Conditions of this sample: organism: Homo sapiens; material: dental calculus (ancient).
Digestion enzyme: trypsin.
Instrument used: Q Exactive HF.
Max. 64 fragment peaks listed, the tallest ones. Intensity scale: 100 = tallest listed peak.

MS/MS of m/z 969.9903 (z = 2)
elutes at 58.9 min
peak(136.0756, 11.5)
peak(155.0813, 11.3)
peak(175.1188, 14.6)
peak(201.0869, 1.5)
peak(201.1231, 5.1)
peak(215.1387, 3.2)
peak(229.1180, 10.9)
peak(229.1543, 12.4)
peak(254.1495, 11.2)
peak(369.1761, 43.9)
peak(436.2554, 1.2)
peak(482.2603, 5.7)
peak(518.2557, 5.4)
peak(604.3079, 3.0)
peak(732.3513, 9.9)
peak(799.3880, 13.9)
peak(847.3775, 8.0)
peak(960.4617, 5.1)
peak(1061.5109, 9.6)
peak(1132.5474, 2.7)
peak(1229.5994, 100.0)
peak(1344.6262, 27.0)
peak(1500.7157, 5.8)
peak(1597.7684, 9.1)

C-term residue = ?
Arginine, i.e. R.

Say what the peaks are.
175.12 → y1
518.26 → y4
732.35 → y6
847.38 → y7
960.46 → y8
1061.51 → y9
1132.55 → y10
1229.60 → y11
1344.63 → y12
1500.72 → y14
1597.77 → y15
799.39 → y15^2
229.12 → b2
201.12 → a2
155.08 → PG internal
215.14 → TI internal
254.15 → PGV internal
369.18 → PGVD internal

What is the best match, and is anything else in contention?
- IDLPGVDPATIDVDVEDR: high